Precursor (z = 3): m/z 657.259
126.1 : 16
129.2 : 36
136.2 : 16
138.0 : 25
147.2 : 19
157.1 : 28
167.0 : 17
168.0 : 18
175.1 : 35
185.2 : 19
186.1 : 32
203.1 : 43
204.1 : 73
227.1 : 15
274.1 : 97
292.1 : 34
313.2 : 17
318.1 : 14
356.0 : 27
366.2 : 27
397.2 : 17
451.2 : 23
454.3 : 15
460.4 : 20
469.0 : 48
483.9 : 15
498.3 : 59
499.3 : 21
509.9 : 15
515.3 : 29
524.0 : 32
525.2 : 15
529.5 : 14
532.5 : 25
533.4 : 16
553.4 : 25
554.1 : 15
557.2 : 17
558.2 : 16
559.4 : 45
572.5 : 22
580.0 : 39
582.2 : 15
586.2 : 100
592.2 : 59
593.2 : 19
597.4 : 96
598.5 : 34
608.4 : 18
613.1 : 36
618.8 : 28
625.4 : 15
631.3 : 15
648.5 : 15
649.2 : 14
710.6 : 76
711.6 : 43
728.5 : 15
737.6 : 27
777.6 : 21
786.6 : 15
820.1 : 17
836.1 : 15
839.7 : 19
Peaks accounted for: 147.2 is y1 +K | 397.2 is y3 +HL | 498.3 is y4 +T | 597.4 is y5 +V | 710.6 is y6 +L | 356.0 is y6++ | 469.0 is y8++ +PE | 203.1 is b2 +SD | 318.1 is b3 +D | 613.1 is b5 +S[Phospho]K | 515.3 is b5-H3PO4 | 175.1 is a2 | 499.3 is y4 isotope | 598.5 is y5 isotope | 711.6 is y6 isotope
Likeliest peptide: SDDS[Phospho]KS[Phospho]SS[Phospho]PELVTHLK - 0.30; SDDSKS[Phospho]S[Phospho]S[Phospho]PELVTHLK - 0.30; SDDS[Phospho]KSS[Phospho]S[Phospho]PELVTHLK - 0.25; SDDS[Phospho]KS[Phospho]S[Phospho]SPELVTHLK - 0.10
Taxon: Homo sapiens
Precursor neutral mass: 1968.755 Da

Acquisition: Species sampled: Homo sapiens. The sample: material: fresh frozen brain tissue; clinical group: normal brain. Run on Orbitrap Fusion Lumos. The fragment scans are low resolution (about ±0.5 m/z).